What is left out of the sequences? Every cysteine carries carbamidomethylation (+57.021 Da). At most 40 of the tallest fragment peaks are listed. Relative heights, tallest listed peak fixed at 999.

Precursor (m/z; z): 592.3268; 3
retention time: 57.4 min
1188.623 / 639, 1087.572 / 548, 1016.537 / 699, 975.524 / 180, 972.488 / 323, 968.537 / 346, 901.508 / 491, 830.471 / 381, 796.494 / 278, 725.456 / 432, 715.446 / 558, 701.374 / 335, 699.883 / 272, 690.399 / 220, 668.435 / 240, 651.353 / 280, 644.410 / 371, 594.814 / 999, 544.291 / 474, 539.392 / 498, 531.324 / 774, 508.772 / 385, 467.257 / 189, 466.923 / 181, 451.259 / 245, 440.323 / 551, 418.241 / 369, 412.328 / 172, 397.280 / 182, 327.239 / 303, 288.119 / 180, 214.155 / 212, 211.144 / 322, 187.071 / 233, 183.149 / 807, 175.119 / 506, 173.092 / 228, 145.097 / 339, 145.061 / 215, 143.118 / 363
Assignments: y1 175.119, y11²⁺ 594.814, y6 690.399, b6 701.374, b9 972.488, y9 975.524, y11 1188.623
Candidates:
* RVPYANVGDLVMVSVR (high, 90%)
PTMs: none; Chemical formula: C78H131N23O22S; Precursor mass error: +1.5 ppm; Cleavages seen: 6 of 15; Measured neutral mass: 1773.959 Da; Order not fixed by the main ion series: R1-A5, G8-D9, V11-V15

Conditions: Recorded for this sample: organism: Metallosphaera javensis and Candidatus Micrarchaeota ARM-1; material: whole cells; treatment: co-culture with symbiont ARM-1. Protease for the digest: trypsin. Instrument: Orbitrap Exploris 480 (fragmentation by HCD).